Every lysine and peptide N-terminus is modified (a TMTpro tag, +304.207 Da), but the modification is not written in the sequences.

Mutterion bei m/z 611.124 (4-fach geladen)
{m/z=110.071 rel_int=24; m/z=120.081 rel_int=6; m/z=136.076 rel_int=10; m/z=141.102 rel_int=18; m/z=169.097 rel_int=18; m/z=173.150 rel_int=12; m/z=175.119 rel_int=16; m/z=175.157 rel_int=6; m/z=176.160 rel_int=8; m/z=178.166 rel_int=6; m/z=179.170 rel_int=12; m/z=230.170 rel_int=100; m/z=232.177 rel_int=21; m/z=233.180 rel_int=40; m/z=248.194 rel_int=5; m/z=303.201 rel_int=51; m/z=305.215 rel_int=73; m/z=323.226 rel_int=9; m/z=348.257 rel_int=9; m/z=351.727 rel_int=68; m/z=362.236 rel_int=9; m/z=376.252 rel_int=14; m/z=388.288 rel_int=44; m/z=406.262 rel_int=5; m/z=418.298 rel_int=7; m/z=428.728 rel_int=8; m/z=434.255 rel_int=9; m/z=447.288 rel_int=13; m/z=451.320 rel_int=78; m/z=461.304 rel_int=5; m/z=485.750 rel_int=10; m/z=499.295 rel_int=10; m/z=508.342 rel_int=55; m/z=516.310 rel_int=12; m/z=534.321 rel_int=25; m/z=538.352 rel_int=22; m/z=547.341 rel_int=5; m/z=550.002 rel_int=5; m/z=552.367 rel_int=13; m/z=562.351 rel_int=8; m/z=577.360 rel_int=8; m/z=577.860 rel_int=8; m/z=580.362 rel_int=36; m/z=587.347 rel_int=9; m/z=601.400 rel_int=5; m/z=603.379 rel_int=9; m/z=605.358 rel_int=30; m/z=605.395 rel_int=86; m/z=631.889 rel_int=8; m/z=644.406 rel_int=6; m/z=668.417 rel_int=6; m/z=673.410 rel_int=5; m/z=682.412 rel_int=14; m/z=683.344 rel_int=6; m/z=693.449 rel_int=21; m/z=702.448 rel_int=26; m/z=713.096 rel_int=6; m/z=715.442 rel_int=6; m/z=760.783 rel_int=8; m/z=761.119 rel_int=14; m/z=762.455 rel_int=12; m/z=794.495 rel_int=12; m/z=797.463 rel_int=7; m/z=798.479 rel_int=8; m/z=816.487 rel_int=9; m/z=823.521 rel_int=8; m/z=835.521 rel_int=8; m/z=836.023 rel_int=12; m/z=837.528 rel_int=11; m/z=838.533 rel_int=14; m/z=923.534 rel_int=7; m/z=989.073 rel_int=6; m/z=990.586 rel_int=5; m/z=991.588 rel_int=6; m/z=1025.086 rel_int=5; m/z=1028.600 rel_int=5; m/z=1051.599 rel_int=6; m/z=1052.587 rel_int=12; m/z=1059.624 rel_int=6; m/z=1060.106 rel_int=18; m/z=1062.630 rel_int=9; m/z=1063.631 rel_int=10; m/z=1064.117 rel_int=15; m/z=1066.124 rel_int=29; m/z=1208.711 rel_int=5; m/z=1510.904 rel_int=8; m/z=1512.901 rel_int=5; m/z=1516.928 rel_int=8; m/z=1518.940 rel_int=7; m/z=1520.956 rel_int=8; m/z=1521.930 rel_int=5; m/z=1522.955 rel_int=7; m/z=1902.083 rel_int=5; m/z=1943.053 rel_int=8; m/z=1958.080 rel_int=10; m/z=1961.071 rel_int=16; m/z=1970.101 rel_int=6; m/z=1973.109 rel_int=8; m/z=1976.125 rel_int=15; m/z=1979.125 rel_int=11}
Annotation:
- 451.320: y1
- 580.362: y2
- 693.449: y3
- 794.495: y4
- 923.534: y5
- 1052.587: y6
- 362.236: b1
- 1518.940: b5
- 550.002: b6 3+
- 562.351: y2-H2O
- 136.076: imm. Y
- 305.215: tag ion
Hits:
- GKYKEETIEK: 90%
Modifications: only the fixed ones
Molecular formula: C86[13C]28H189N17[15N]8O31
Monoisotopic mass: 2440.4684 Da
Intensity explained: 18%
Protein match: Large ribosomal subunit protein uL24 (RPL26, P61254)
Protein positions: 133-142
Organism: Homo sapiens
Precursor neutral mass: 2440.467 Da
Order not shown by the fragments: K2-K4

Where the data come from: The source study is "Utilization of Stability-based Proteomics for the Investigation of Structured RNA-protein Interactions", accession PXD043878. Sample origin: Homo sapiens. Conditions of this sample: strain: LNCaP; material: nuclear lysate. Peptides were generated by digestion with trypsin. The instrument in this experiment was Orbitrap Exploris 480; ions were fragmented by HCD.